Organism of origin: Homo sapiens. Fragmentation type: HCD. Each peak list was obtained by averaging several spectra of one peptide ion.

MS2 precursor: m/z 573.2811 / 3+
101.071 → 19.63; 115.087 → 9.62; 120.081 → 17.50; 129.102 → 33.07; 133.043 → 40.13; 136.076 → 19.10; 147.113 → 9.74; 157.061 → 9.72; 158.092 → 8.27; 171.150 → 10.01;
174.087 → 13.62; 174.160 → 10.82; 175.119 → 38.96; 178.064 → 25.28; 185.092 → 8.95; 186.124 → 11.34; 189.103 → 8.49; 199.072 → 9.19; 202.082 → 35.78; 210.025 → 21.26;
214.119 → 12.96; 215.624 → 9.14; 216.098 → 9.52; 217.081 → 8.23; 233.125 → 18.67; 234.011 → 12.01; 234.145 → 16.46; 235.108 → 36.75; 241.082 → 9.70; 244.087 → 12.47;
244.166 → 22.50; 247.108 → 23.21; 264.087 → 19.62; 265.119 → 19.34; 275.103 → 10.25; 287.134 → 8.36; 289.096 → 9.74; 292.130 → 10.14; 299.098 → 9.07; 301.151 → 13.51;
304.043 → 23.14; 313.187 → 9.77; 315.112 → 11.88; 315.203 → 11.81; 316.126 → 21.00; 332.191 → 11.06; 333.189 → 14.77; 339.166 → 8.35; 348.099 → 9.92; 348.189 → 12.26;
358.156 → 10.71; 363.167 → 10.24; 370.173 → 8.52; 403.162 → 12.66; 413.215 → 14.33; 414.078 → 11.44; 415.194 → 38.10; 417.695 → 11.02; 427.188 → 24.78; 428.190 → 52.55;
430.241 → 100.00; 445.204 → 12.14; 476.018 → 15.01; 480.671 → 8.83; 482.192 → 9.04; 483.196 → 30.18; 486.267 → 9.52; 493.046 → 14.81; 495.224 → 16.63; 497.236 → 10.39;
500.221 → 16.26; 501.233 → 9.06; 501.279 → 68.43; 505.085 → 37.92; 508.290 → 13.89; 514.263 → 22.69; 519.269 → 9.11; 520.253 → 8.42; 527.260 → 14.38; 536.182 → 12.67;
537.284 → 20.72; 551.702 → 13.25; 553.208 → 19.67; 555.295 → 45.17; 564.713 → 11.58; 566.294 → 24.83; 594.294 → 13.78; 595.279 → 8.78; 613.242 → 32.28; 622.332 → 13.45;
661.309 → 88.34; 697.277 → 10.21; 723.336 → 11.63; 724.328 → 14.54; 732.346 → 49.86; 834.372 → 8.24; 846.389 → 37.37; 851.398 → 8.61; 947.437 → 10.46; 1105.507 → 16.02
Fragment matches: 175.119 [y1 +R], 333.189 [y3 +SA], 430.241 [y4 +P], 215.624 [y4++], 501.279 [y5 +A], 661.309 [y6 +C[Carbamidomethyl]], 732.346 [y7 +A], 846.389 [y8 +N], 947.437 [y9 +T], 1105.507 [y11 +GT], 202.082 [b2 +NS], 316.126 [b3 +N], 415.194 [b4 +V], 514.263 [b5 +V], 158.092 [y1-NH3], 413.215 [y4-NH3], 299.098 [b3-NH3], 497.236 [b5-NH3], 174.087 [a2], 486.267 [a5], 287.134 [int. TNA], 301.151 [int. SNV], 313.187 [int. NVV], 133.043 [C(cam) immonium]
Assignment: NSNVVVGTTNAC[Carbamidomethyl]APSAR
P(correct): 0.99
Formula: C68H116N24O26S; Protein match: Keratin, type II cuticular Hb6 (KRT86, O43790); Position in protein: 459-475; Residues the ladder does not order: N1-S2, G7-T8, S15-A16